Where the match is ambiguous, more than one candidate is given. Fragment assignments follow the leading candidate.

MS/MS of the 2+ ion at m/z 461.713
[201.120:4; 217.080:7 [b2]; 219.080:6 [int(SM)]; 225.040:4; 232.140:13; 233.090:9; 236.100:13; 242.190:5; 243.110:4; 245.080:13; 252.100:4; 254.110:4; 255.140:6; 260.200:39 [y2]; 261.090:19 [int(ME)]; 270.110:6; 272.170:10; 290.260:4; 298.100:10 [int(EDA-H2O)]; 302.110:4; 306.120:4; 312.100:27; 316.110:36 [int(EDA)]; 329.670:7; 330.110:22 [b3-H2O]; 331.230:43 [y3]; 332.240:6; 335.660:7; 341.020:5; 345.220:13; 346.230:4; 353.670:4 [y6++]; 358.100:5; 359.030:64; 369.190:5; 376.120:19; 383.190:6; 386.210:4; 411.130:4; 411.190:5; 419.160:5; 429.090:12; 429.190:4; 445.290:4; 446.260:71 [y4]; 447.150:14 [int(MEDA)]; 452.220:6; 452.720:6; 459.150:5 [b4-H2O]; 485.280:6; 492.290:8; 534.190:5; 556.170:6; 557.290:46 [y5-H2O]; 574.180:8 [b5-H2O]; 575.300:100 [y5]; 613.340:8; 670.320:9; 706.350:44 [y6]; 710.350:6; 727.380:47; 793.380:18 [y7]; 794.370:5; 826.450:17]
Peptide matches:
#1 ESMEDALK - very strong, 99%
PTMs: none
Calculated monoisotopic mass: 921.4113 Da
Matched intensity: 53%
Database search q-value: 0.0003
Species: Rattus norvegicus
Termini: one end was not made by the enzyme
Residues the ladder does not order: L7-K8

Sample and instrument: Sample origin: Rattus norvegicus. Peptides were produced with trypsin as the protease. Instrument: Q Exactive HF-X.